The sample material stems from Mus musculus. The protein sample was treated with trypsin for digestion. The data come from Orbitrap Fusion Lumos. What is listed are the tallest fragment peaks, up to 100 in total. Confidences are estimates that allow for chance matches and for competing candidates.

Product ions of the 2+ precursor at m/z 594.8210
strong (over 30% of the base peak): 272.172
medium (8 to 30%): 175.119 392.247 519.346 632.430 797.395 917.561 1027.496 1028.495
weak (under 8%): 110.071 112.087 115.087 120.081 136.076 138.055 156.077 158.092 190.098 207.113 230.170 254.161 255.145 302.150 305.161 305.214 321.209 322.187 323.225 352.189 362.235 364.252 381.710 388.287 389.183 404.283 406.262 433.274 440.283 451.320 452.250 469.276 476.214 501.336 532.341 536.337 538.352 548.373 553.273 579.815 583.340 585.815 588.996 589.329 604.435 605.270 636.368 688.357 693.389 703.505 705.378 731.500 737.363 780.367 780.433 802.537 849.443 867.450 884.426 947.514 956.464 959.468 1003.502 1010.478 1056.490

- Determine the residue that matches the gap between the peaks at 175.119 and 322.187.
  A difference of 147.068 is observed; it matches phenylalanine (F), residue mass 147.068.

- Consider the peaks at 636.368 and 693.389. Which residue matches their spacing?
  The step is 57.021; glycine (G) has residue mass 57.021 and matches it.

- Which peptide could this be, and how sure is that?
    [TMTpro]-SPFGSSFR (prob. 98%)

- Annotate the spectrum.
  {"imm. R-NH3": 112.087, "imm. F": 120.081, "y1-NH3": 158.092, "y1": 175.119, "y2-NH3": 305.161, "intact tag": 305.214, "y2": 322.187, "a1": 364.252, "b1": 392.247, "y5": 553.273, "p-H2O(2+)": 585.815, "b3": 636.368, "b4": 693.389, "y7-NH3": 780.367, "y7": 797.395, "b6-H2O": 849.443, "b6": 867.450}

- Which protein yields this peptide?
  DDB1- and CUL4-associated factor 1 (Dcaf1, Q80TR8), residues 1327 to 1334.

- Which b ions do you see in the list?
  b1, b3, b4 and b6.